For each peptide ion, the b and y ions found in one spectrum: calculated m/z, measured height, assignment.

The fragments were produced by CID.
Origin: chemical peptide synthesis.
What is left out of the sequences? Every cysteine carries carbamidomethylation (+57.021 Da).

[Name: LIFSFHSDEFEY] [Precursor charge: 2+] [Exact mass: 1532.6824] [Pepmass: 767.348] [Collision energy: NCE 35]
[311.12, 30] (y2+)
[374.24, 20] (b3+)
[458.19, 100] (y3+)
[461.28, 20] (b4+)
[537.21, 40] (y8++)
[538.76, 20] (b9++)
[580.73, 10] (y9++)
[587.23, 30] (y4+)
[608.34, 20] (b5+)
[612.29, 120] (b10++)
[654.26, 190] (y10++)
[676.81, 1000] (b11++)
[702.26, 30] (y5+)
[710.81, 30] (y11++)
[745.40, 100] (b6+)
[789.29, 10] (y6+)
[832.44, 10] (b7+)
[926.35, 40] (y7+)
[947.46, 30] (b8+)
[1073.42, 30] (y8+)
[1076.50, 190] (b9+)
[1160.45, 70] (y9+)
[1223.57, 290] (b10+)
[1307.52, 150] (y10+)
[1352.62, 170] (b11+)

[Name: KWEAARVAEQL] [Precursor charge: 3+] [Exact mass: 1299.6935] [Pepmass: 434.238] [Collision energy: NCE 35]
[132.10, 50] (y1+)
[258.13, 10] (b4++)
[260.16, 30] (y2+)
[371.70, 30] (b6++)
[389.20, 10] (y3+)
[421.24, 110] (b7++)
[456.76, 180] (b8++)
[521.28, 570] (b9++)
[559.31, 10] (y5+)
[585.31, 940] (b10++)
[586.30, 1000] (b5+)

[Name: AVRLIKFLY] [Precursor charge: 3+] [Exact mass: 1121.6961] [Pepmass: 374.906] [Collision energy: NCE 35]
[171.11, 50] (b2+)
[182.08, 440] (y1+)
[220.65, 10] (b4++)
[277.19, 70] (b5++)
[295.17, 10] (y2+)
[327.21, 40] (b3+)
[341.24, 20] (b6++)
[342.21, 10] (y5++)
[414.78, 40] (b7++)
[440.30, 50] (b4+)
[442.23, 10] (y3+)
[471.32, 1000] (b8++)
[476.80, 400] (y7++)
[526.34, 140] (y8++)
[553.38, 360] (b5+)
[570.33, 220] (y4+)
[681.48, 50] (b6+)
[683.41, 20] (y5+)